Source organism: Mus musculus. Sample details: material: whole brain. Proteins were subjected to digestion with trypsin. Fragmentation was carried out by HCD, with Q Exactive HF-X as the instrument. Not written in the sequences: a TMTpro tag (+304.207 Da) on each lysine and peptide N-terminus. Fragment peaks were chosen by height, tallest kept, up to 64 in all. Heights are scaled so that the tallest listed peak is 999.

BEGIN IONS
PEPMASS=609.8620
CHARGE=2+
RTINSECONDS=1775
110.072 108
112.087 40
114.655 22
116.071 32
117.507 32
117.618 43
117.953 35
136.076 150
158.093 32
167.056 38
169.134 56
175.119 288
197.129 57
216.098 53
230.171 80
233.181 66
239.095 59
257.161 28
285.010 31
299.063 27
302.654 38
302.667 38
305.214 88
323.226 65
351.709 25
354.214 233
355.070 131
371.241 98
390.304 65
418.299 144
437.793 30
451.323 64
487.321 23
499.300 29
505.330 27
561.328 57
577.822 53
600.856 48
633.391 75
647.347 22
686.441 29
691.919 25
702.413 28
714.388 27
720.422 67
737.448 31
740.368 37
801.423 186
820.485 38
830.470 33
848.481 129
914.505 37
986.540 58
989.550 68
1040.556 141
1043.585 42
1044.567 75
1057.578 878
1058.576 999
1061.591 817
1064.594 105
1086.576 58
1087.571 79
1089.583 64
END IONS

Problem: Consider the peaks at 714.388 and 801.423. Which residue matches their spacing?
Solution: Subtraction gives 87.035, which matches the residue mass of serine (S) (87.032).

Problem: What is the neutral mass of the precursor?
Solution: Mass (neutral) 1217.709 Da, computed as (m/z − 1.00728) × 2.

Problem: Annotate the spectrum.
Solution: 175.119 y1, 371.241 y3, 499.300 y4, 714.388 y6, 801.423 y7, 418.299 b1, 505.330 b2, 633.391 b3, 720.422 b4, 848.481 b5, 158.093 y1-NH3, 257.161 y2-NH3, 354.214 y3-NH3, 487.321 b2-H2O, 702.413 b4-H2O, 830.470 b5-H2O, 390.304 a1, 820.485 a5, 600.856 prec-H2O++, 112.087 immonium R-NH3, 305.214 intact tag

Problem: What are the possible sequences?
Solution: ISQSQPVR
Probability: 0.99

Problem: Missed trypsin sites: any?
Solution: None.

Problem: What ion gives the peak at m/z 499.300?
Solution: The ion y4 gives the peak at m/z 499.300; it corresponds to the last 4 residues (QPVR), charge 1+.

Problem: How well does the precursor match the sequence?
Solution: +3.4 ppm, based on a calculated m/z of 609.8599.